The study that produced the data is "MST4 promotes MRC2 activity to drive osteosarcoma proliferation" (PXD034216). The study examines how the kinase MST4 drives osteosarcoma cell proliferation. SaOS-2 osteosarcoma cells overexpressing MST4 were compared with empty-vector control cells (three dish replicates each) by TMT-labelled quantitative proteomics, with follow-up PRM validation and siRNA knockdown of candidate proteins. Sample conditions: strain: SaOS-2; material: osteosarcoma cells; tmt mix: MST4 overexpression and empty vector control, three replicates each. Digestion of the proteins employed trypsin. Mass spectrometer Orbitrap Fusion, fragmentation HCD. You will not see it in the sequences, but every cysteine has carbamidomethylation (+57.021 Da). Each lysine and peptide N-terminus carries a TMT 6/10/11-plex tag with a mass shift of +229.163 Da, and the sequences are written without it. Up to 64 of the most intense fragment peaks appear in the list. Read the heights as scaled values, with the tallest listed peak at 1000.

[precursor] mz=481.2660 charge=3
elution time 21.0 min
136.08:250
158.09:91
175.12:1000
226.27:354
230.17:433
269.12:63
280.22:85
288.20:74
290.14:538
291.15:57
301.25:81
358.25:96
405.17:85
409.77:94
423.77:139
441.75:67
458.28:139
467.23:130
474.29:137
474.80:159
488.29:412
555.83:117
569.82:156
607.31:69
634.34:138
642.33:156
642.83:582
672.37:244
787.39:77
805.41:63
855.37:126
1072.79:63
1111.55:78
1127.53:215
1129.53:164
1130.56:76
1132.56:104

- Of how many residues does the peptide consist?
  It has 7 residues.

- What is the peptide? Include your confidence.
  * KQMEYER (0.99)

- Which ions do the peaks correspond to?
  imm Y (136.08), y1-NH3 (158.09), y1 (175.12), intact tag (230.17), b2++ (358.25), b3++ (423.77), y3 (467.23), b4++ (488.29), b5++ (569.82), b6++ (634.34), y6 (855.37)

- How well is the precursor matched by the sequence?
  Error in ppm: -2.7 (calculated m/z 481.2673).

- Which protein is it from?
  ATP-binding cassette sub-family F member 1 (ABCF1, Q8NE71), residues 263 to 269.

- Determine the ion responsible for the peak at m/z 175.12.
  The signal at m/z 175.12 corresponds to y1, namely the last residue (R), charge 1+.

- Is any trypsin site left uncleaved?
  The enzyme failed to cut after K1, giving a count of 1.